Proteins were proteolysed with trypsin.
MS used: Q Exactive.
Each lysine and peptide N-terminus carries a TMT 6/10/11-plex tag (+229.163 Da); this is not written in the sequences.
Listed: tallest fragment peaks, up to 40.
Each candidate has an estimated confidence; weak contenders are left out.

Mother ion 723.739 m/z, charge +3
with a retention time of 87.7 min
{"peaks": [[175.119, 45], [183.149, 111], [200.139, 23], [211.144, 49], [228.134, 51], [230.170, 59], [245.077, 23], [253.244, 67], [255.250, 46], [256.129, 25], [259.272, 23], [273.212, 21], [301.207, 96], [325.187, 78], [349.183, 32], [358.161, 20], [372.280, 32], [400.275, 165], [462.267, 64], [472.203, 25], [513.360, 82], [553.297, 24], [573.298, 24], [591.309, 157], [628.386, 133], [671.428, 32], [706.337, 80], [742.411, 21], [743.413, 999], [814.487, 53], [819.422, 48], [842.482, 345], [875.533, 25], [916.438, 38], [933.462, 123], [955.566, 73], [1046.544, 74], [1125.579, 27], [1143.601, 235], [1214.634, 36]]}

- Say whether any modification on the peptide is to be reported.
  None to report.

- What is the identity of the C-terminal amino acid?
  Arginine, symbol R.

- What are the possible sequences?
  AVIDDVLAPLNLDEISSR
Reliability: almost certain
Close rivals: none close

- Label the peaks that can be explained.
  * 175.119 = y1
* 183.149 = internal PL-CO
* 200.139 = internal LN-CO
* 211.144 = internal PL
* 228.134 = internal LN
* 230.170 = cleaved tag
* 245.077 = internal DE
* 273.212 = a1
* 301.207 = b1
* 325.187 = internal PLN
* 349.183 = y3
* 358.161 = internal LDE
* 372.280 = a2
* 400.275 = b2
* 462.267 = y4
* 472.203 = internal NLDE
* 513.360 = b3
* 553.297 = internal PLNLD
* 573.298 = y5-H2O
* 591.309 = y5
* 628.386 = b4
* 706.337 = y6
* 743.413 = b5
* 814.487 = a6
* 819.422 = y7
* 842.482 = b6
* 916.438 = y8-NH3
* 933.462 = y8
* 955.566 = b7
* 1046.544 = y9
* 1143.601 = y10
* 1214.634 = y11